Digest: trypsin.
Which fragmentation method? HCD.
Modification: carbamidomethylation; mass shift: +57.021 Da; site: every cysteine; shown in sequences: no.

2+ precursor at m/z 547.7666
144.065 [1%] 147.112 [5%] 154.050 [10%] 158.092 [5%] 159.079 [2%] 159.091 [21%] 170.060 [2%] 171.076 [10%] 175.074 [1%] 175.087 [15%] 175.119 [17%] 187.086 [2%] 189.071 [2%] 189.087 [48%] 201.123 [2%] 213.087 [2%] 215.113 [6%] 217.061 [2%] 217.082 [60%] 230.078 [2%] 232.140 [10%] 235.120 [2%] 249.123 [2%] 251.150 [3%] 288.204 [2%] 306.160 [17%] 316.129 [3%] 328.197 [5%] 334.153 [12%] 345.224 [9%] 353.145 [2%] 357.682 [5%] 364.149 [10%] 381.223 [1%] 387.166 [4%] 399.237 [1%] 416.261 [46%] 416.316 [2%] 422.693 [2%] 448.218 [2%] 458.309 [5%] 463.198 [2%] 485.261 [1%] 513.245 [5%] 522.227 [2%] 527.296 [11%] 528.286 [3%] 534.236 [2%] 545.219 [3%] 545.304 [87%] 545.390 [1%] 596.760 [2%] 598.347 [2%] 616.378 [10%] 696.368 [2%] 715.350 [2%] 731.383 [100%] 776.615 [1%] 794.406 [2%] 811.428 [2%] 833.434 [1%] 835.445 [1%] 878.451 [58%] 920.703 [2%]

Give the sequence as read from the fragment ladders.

Neutral precursor mass: 1093.519 Da, from m/z 547.7666 at charge 2+.

Take water plus a proton (19.018) as the start and read the y series from the C-terminus:
y1 175.119: +156.101 = R
y2 232.140: +57.021 = G
y3 345.224: +113.084 = L/I
y4 416.261: +71.037 = A
y5 545.304: +129.043 = E
y6 731.383: +186.079 = W
y7 878.451: +147.068 = F
End of the y ladder to MH+: 216.07 = a gap that fits D + T, or E + S (order open)

b fragments, read from the N-terminus, starting with one proton (1.007):
b2 217.082: +216.075 = a gap that fits D + T, or E + S (order open)
b3 364.149: +147.067 = F

What the steps support is [216.075]FWEALGR; they leave the rest open. Leu and Ile weigh the same, so both are written L.

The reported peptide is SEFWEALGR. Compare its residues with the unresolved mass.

Gap 216.075 -> SE (216.075)
Total: 1093.519 Da calculated, 1093.519 Da from the precursor.

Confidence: 99%
Labelled peaks: 175.119 (y(1)); 232.140 (y(2)); 345.224 (y(3)); 416.261 (y(4)); 545.304 (y(5)); 731.383 (y(6)); 878.451 (y(7)); 217.082 (b(2)); 364.149 (b(3)); 158.092 (y(1)-NH3); 215.113 (y(2)-NH3); 328.197 (y(3)-NH3); 399.237 (y(4)-NH3); 527.296 (y(5)-H2O); 357.682 (y(6)-NH3²⁺); 189.087 (a(2)); 306.160 (internal FW-CO); 316.129 (internal WE); 334.153 (internal FW); 387.166 (internal WEA); 463.198 (internal EFW); 534.236 (internal FWEA); 159.091 (W immonium)